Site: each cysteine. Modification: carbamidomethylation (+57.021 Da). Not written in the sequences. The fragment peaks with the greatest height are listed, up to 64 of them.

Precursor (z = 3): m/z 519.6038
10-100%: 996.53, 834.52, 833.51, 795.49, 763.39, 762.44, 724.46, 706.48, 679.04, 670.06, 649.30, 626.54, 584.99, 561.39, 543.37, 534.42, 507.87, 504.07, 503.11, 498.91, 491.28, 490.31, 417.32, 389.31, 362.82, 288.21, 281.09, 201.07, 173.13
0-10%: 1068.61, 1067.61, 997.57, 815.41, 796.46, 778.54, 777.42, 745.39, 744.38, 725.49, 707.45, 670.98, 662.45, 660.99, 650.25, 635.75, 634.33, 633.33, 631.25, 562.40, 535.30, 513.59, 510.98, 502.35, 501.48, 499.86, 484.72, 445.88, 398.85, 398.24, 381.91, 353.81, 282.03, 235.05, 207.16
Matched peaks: 288.21: y2 +LR, 389.31: y3 +T, 490.31: y4 +T, 561.39: y5 +A, 724.46: y6 +Y, 362.82: y6++, 795.49: y7 +A, 398.24: y7++, 679.04: y12++, 201.07: b2 +SL, 502.35: b5 +GDE, 649.30: b6 +F, 762.44: b7 +I, 381.91: b7++, 833.51: b8 +A, 417.32: b8++, 996.53: b9 +Y, 498.91: b9++, 1067.61: b10 +A, 534.42: b10++, 584.99: b11++ +T, 543.37: y5-H2O, 706.48: y6-H2O, 445.88: y8-H2O++, 670.06: y12-H2O++, 631.25: b6-H2O, 744.38: b7-H2O, 815.41: b8-H2O, 626.54: b12-H2O++, 173.13: a2, 491.28: y4 iso1, 562.40: y5 iso1, 650.25: b6 iso1, 725.49: y6 iso1, 763.39: b7 iso1, 834.52: b8 iso1, 997.57: b9 iso1
Best hit: SLGDEFIAYATTLR - near certain
Chemical formula: C70H109N17O23 | Explained intensity: 78% | Bond coverage: 9 of 13 | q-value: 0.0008 | Neutral mass: 1555.790 Da | Cleavage: one end was not made by the enzyme

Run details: The sample analysed here came from Cutibacterium granulosum DSM 20700. enzyme=trypsin. Recorded with CID fragmentation (instrument: Orbitrap Fusion Lumos). Fragment m/z values are accurate only to about 0.5.